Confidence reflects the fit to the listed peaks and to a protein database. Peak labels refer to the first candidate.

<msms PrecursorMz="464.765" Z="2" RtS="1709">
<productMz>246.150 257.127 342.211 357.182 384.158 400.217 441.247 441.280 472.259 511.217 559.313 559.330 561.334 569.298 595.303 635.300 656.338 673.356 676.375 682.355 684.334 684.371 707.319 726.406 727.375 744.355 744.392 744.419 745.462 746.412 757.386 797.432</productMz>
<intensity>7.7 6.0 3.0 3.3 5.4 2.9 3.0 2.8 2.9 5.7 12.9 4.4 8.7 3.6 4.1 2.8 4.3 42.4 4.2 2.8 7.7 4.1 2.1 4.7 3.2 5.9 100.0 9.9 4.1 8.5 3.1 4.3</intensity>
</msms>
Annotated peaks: 559.313 is y5, 673.356 is y6, 744.392 is y7, 441.247 is b5, 357.182 is y3-H2O, 656.338 is y6-NH3, 727.375 is y7-NH3, 257.127 is internal ANA
Putative peptide: AIANALEAR, probability 99%
Modified residues: none
Formula: C39H69N13O13
Share of listed intensity explained: 60%
Bonds covered: 4 of 8
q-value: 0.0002

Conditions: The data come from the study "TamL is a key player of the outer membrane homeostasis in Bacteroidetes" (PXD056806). organism=Flavobacterium johnsoniae. Sample details: medium: CYE medium. Enzymatic digestion was performed using trypsin. The instrument in this experiment was timsTOF Pro.